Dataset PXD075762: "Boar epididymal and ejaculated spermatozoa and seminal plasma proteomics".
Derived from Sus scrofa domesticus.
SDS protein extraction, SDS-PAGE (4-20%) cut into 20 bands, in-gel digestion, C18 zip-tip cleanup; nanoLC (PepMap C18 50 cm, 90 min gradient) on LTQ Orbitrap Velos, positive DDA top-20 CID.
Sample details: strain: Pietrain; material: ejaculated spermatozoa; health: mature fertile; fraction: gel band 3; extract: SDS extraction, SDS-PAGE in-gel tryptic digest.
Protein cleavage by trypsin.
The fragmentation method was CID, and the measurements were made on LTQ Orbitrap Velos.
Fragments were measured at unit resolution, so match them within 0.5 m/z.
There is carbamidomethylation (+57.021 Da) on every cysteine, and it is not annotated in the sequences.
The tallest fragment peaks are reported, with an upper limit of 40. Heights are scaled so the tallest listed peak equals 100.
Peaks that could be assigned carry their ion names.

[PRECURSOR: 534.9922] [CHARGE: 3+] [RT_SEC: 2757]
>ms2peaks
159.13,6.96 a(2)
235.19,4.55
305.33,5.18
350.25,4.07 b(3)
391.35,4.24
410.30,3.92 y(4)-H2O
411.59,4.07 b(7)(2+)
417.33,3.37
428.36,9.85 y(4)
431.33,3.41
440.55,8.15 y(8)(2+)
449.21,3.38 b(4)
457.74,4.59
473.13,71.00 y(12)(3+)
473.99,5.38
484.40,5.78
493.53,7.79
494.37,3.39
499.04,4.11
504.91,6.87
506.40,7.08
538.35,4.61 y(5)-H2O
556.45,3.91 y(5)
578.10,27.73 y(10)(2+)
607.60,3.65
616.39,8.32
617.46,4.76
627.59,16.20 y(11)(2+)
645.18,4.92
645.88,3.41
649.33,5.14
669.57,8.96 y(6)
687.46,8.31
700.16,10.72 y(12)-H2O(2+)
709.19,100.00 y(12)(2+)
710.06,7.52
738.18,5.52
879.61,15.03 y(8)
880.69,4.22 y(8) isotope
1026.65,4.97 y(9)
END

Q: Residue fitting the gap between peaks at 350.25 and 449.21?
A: The match is valine (V): gap 98.96, residue mass 99.07.

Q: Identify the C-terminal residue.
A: K (lysine).

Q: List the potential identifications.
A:
* SVYVKFPLLKPSPK (prob. 0.99)

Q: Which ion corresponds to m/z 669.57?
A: The peak at m/z 669.57 comes from y(6), that is, the last 6 residues (LKPSPK), charge 1+.

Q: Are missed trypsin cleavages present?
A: Missed cleavage count: 1; located after K5.

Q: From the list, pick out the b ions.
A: b3, b4 and b7.